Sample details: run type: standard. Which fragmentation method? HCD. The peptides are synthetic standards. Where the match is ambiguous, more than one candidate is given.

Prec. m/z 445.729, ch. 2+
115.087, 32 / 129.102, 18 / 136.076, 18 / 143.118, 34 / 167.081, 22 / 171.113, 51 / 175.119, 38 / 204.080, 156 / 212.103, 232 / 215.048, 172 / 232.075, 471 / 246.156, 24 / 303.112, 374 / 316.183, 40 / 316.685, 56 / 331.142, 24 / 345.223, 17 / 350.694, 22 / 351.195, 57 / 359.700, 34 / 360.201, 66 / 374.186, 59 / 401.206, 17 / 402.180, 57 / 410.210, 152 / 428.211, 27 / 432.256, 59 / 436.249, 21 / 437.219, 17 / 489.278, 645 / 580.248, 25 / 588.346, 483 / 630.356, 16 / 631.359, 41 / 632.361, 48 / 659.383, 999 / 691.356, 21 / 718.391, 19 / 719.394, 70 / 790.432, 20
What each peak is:
175.12,y_1
246.16,y_2
345.22,y_3
432.26,y_4
489.28,y_5
588.35,y_6
659.38,y_7
410.21,y_8 2+
232.08,b_2
303.11,b_3
402.18,b_4
401.21,y_8-H2O 2+
204.08,a_2
374.19,a_4
437.22,parent-NH3 2+
143.12,int AV-CO
171.11,int AV
331.14,int C[Carbamidomethyl]AV
Call: AC[Carbamidomethyl]AVGSVAR
ID confidence: very strong
Chemical formula: C35H63N13O12S | Calculated monoisotopic mass: 889.4440 Da | Bond coverage: 8 of 8 | Neutral mass: 889.443 Da | Residues the ladder does not order: none